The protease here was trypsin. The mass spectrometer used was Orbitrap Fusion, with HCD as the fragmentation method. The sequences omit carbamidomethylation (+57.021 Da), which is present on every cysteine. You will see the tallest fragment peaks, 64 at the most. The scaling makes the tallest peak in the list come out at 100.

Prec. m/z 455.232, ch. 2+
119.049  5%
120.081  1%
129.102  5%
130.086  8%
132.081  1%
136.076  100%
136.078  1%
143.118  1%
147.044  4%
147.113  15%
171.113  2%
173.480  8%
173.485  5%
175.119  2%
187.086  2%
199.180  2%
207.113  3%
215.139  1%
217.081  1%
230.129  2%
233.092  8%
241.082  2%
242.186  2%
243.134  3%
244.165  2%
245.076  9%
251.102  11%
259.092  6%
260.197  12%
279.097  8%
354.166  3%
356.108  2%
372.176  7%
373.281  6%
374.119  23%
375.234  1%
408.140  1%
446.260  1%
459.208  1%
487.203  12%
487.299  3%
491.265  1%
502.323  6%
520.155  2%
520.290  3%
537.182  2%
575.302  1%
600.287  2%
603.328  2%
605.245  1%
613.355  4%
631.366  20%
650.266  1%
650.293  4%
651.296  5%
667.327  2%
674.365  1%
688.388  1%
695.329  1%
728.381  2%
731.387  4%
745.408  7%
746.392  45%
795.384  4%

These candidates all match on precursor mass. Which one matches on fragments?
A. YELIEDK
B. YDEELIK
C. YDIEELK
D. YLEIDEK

B, i.e. YDEELIK.

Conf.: 99%
Assignments: y1-18 129.10, y1-17 130.09, immonium Y 136.08, y1 147.11, int(EL-28) 215.14, int(DE-28) 217.08, int(EE-18) 241.08, y2-18 242.19, int(EL) 243.13, int(DE) 245.08, a2 251.10, int(EE) 259.09, y2 260.20, b2 279.10, int(EEL-18) 354.17, int(DEE-18) 356.11, int(EEL) 372.18, y3 373.28, int(DEE) 374.12, b3 408.14, int(DEEL) 487.20, y4 502.32, b4 537.18, y5-18 613.36, y5 631.37, b5 650.27, y6-18 728.38, y6 746.39
Probably co-isolated: YGLEEAVK (2+, m/z 454.74): y4 446.26, y5 575.30, y6 688.39, y7 745.41